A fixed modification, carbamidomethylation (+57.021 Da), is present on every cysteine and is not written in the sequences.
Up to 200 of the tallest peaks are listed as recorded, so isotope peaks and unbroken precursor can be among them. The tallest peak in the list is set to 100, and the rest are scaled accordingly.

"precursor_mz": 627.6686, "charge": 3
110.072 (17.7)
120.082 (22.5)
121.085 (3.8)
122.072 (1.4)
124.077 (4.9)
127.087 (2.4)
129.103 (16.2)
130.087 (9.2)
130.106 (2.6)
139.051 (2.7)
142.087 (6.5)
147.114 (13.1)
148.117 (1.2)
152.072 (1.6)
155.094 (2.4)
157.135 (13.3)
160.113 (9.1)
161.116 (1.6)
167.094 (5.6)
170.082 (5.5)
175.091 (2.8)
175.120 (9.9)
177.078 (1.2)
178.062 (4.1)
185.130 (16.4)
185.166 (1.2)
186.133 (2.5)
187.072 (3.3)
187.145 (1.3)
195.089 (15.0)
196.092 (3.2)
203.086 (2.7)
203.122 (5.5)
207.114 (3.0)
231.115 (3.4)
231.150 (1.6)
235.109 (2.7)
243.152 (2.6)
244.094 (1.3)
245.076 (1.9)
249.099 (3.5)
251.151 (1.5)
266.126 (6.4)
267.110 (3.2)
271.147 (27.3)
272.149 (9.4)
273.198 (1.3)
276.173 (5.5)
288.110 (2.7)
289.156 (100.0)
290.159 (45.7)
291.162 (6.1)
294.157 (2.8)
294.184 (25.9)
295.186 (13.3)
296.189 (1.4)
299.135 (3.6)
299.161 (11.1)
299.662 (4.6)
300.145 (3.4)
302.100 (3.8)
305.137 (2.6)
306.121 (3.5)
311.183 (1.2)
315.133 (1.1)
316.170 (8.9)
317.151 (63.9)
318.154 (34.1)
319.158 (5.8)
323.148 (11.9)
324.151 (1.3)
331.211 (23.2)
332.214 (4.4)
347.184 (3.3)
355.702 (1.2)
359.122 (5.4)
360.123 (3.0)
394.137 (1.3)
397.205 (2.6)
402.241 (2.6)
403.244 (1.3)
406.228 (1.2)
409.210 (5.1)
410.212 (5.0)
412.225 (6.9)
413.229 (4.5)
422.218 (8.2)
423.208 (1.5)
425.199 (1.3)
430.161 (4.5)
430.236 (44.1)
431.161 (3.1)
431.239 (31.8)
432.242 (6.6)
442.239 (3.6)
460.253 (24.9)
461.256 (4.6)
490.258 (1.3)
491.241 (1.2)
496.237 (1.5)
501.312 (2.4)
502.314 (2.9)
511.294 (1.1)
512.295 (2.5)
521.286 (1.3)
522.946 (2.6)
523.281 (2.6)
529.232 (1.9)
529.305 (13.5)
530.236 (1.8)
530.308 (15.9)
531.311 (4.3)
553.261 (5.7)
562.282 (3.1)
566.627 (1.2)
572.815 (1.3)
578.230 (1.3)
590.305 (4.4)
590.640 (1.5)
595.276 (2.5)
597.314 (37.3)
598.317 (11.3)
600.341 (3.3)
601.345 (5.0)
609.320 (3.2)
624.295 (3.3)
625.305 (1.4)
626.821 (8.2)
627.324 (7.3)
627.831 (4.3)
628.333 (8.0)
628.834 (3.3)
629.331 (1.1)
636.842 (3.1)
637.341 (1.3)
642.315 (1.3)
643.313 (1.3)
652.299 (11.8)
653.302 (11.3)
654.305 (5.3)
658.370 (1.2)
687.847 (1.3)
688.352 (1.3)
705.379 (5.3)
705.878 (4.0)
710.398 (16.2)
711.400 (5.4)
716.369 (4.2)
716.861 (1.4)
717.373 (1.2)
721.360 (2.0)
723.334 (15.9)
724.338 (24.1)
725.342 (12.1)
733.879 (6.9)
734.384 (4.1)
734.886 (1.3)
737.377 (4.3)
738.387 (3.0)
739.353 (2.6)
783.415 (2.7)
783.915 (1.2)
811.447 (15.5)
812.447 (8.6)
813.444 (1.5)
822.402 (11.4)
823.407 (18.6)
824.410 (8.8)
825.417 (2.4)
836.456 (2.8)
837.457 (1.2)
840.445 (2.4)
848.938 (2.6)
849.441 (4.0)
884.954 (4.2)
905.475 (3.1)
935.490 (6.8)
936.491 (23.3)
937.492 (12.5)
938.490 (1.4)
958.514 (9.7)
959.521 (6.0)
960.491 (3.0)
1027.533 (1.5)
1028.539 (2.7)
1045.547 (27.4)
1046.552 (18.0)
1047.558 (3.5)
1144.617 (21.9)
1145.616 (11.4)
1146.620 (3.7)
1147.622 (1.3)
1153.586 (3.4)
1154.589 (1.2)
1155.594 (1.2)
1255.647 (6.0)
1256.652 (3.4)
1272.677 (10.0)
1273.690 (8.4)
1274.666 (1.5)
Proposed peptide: LAMVGHQVSFTLHEGVR (99%)
Molecular formula: C83H133N25O23S
Neutral mass: 1879.984 Da
Matched peaks:
175.120	y1+
331.211	y3+
460.253	y4+
597.314	y5+
299.161	y5++
710.398	y6+
355.702	y6++
811.447	y7+
406.228	y7++
958.514	y8+
1045.547	y9+
1144.617	y10+
572.815	y10++
1272.677	y11+
636.842	y11++
705.379	y12++
733.879	y13++
783.415	y14++
848.938	y15++
185.130	b2+
316.170	b3+
609.320	b6+
737.377	b7+
836.456	b8+
442.239	y4-H2O+
1027.533	y9-H2O+
1255.647	y11-NH3+
905.475	b9-H2O+
1153.586	b11-H2O+
157.135	a2+
294.157	int(VGH)
323.148	int(GHQ)
422.218	int(VGHQ)
425.199	int(MVGH)
110.072	immonium H
120.082	immonium F
121.085	immonium F 13C
186.133	b2+ 13C
299.662	y5++ 13C
324.151	int(GHQ) 13C
332.214	y3+ 13C
461.256	y4+ 13C
598.317	y5+ 13C
637.341	y11++ 13C
705.878	y12++ 13C
711.400	y6+ 13C
734.384	y13++ 13C
734.886	y13++ 13C2
738.387	b7+ 13C
783.915	y14++ 13C
812.447	y7+ 13C
813.444	y7+ 13C2
837.457	b8+ 13C
849.441	y15++ 13C
959.521	y8+ 13C
1046.552	y9+ 13C
1047.558	y9+ 13C2
1145.616	y10+ 13C
1146.620	y10+ 13C2
1147.622	y10+ 13C3
1154.589	b11-H2O+ 13C
1155.594	b11-H2O+ 13C2
1256.652	y11-NH3+ 13C
1273.690	y11+ 13C

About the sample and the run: The sample was prepared from Homo sapiens. Fragmentation technique: HCD.